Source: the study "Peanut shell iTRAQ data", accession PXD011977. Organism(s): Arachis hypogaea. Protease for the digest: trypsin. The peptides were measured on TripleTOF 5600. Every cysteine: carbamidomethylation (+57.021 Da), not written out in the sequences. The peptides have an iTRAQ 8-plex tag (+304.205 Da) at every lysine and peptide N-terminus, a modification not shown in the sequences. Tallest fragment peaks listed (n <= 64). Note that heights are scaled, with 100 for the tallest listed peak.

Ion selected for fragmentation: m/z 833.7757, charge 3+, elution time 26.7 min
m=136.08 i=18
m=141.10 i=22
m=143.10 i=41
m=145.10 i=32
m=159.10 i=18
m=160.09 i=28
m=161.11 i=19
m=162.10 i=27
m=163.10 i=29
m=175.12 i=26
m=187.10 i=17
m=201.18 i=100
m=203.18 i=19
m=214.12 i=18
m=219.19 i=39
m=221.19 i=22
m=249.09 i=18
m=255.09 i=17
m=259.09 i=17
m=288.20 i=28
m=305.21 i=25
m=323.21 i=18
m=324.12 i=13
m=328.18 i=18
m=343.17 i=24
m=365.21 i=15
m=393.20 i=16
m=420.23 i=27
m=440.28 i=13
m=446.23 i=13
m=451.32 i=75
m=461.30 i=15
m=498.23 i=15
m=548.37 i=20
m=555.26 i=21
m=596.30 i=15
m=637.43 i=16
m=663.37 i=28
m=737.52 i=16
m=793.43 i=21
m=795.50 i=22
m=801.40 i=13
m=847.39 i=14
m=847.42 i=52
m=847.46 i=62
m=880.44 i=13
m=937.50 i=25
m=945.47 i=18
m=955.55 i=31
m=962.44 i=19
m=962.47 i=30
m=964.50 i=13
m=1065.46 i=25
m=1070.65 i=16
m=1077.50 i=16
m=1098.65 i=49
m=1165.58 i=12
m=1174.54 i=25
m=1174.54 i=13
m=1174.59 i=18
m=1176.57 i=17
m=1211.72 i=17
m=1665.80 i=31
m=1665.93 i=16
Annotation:
ion	m/z
y1 +R	175.12
y2 +L	288.20
y7	847.42
y8 +N[+0.9840]	962.47
y9 +D	1077.50
y10 +P	1174.54
b1 +K	737.52
b4 +TME	1098.65
b5 +I	1211.72
cleaved tag	305.21
Peptide: KTMEINPDN[+0.9840]GIMEELR
How sure: 98%
Calculated monoisotopic mass: 2498.2970 Da
Mass error: +3.3 ppm
Share of listed intensity explained: 18%
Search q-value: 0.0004
Residues the ladder does not order: T2-E4, G10-E14